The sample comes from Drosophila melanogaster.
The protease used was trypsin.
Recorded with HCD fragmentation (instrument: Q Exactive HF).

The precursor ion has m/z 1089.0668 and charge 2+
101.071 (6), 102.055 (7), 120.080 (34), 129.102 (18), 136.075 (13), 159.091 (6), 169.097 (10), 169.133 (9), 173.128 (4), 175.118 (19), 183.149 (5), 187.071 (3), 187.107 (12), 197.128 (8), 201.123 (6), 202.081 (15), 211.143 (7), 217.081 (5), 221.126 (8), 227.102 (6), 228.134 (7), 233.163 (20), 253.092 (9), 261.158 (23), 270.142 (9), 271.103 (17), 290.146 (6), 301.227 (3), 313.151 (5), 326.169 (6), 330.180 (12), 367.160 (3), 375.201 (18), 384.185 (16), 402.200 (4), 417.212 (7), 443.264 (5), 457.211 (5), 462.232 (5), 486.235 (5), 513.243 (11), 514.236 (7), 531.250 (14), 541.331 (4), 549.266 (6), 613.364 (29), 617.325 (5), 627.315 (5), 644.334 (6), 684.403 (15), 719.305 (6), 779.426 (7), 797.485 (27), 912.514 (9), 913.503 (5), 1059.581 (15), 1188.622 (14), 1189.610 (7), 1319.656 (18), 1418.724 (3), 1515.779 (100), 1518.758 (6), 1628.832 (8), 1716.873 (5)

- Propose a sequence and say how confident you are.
  FINSSLPVMEFDLAPLLDR (high)

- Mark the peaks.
  102.055	imm E
120.080	imm F
169.097	int AP
169.133	int PV-CO
173.128	int SL-CO
175.118	y1
183.149	int LP-CO
197.128	int PV
201.123	int SL
202.081	int NS
211.143	int LP
228.134	int IN
233.163	a2
261.158	b2
290.146	y2
375.201	b3
402.200	int INSS
457.211	int PVME
462.232	b4
531.250	b5-H2O
549.266	b5
613.364	y5
644.334	b6-H2O
684.403	y6
719.305	int PVMEFD
797.485	y7
912.514	y8
1059.581	y9
1188.622	y10
1319.656	y11
1418.724	y12
1515.779	y13

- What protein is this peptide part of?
  LD21615p (Dmel\CG2875, Q9W4R1), residues 437 to 455.

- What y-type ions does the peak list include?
  y1, y2, y5, y6, y7, y8, y9, y10, y11, y12 and y13.

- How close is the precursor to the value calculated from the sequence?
  The calculated value is m/z 1089.0692, and the resulting error is -2.2 ppm.

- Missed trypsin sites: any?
  None.